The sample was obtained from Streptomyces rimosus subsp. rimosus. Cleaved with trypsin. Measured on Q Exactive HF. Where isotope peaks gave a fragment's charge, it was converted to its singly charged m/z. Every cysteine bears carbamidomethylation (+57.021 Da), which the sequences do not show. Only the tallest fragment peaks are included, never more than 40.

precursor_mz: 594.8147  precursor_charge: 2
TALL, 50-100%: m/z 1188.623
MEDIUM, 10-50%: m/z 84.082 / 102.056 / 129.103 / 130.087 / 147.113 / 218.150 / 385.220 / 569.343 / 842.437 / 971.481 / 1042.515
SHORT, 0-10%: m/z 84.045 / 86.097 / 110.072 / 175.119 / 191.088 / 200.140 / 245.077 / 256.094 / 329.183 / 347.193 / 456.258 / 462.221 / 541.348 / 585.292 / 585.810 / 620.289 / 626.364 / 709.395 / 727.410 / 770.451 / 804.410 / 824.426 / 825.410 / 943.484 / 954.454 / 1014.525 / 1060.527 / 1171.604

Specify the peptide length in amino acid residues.
11 amino acid residues.

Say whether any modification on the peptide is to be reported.
No modification to report.

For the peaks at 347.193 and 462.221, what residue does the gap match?
The distance between the peaks is 115.028, which fits the residue mass of aspartate (D), 115.027.

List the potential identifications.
{"RLDAIGTDEAK": "near certain"}

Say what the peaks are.
immonium E-H2O 84.045
immonium K-NH3 84.082
immonium L/I 86.097
immonium E 102.056
y(1)-H2O 129.103
y(1)-NH3 130.087
y(1) 147.113
y(2)-H2O 200.140
y(2) 218.150
internal DE 245.077
y(3)-H2O 329.183
y(3) 347.193
b(3) 385.220
b(4) 456.258
y(4) 462.221
a(5) 541.348
b(5) 569.343
precursor-H2O++ 585.810
y(6) 620.289
b(6) 626.364
b(7)-H2O 709.395
b(7) 727.410
y(8) 804.410
b(8)-H2O 824.426
b(8)-NH3 825.410
b(8) 842.437
a(9) 943.484
b(9)-NH3 954.454
b(9) 971.481
a(10) 1014.525
b(10) 1042.515
precursor 1188.623

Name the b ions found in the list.
b3, b4, b5, b6, b7, b8, b9 and b10.

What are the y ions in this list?
y1, y2, y3, y4, y6 and y8.

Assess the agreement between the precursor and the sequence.
+0.2 ppm, based on a calculated m/z of 594.8146.

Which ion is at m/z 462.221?
mz=462.221; ion=y(4); description=the last 4 residues (DEAK), charge 1+